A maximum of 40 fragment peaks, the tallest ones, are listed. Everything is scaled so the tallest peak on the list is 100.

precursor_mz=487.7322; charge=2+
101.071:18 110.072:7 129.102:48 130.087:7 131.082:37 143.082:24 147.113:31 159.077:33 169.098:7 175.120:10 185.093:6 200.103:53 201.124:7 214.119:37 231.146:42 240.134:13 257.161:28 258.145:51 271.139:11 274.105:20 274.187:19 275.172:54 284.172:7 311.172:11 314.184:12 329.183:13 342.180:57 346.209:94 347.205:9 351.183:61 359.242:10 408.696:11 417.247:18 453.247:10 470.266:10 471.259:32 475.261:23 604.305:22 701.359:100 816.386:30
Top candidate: SADPEQTAR
Confidence: 0.99
Molecular formula: C38H63N13O17; Error: +3.4 ppm; Backbone bonds with an ion: 6 of 8; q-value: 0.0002; From protein: Orotidine 5'-phosphate decarboxylase (MMP1270, Q6LXS8); Position in protein: 201-209
Peak labels: [(701.359, "y6+"), (351.183, "y6++"), (342.180, "y6-H2O++"), (131.082, "a2+"), (159.077, "b2+"), (816.386, "y7+"), (475.261, "y4+"), (604.305, "y5+"), (274.105, "b3+"), (101.071, "immonium Q"), (408.696, "y7++"), (175.120, "y1+"), (347.205, "y3+")]

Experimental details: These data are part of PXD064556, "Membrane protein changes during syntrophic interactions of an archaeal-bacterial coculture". The study's record names Nitratidesulfovibrio vulgaris str. Hildenborough and Methanococcus maripaludis S2. Experimental condition: treatment: monoculture; material: whole cells; medium: CCMA medium, anaerobic, 37 °C; time: stationary phase. For digestion, trypsin was used. These are HCD spectra acquired on Orbitrap Exploris 480.